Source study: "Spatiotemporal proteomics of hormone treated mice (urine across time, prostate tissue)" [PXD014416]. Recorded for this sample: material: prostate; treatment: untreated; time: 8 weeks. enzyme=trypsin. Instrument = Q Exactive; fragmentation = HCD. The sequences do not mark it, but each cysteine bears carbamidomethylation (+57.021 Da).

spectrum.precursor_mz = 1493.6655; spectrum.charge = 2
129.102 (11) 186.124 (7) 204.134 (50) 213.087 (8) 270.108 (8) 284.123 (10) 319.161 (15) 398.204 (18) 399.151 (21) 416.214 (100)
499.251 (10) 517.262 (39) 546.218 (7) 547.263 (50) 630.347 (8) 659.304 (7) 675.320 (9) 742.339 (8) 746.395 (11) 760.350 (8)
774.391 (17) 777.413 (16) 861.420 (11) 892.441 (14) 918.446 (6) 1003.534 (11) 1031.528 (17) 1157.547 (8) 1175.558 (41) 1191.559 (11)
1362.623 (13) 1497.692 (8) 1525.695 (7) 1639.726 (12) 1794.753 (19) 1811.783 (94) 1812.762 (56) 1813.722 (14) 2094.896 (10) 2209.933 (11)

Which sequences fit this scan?
RFQDQVSGLCGNYNGDPADDFLTPDGK
Confidence: 0.99

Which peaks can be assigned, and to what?
204.134 y2+; 319.161 y3+; 416.214 y4+; 517.262 y5+; 630.347 y6+; 777.413 y7+; 892.441 y8+; 1175.558 y11+; 547.263 b4+; 675.320 b5+; 774.391 b6+; 861.420 b7+; 918.446 b8+; 1031.528 b9+; 1191.559 b10+; 1362.623 b12+; 1525.695 b13+; 1639.726 b14+; 1811.783 b16+; 2094.896 b19+; 2209.933 b20+; 129.102 y1-H2O+; 186.124 y2-H2O+; 398.204 y4-H2O+; 499.251 y5-H2O+; 1157.547 y11-H2O+; 1794.753 b16-NH3+; 746.395 a6+; 1003.534 a9+; 1497.692 a13+; 213.087 internal DP; 270.108 internal GDP; 284.123 internal DPA; 399.151 internal DPAD; 546.218 internal PADDF; 659.304 internal PADDFL

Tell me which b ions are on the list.
b4, b5, b6, b7, b8, b9, b10, b12, b13, b14, b16, b19 and b20.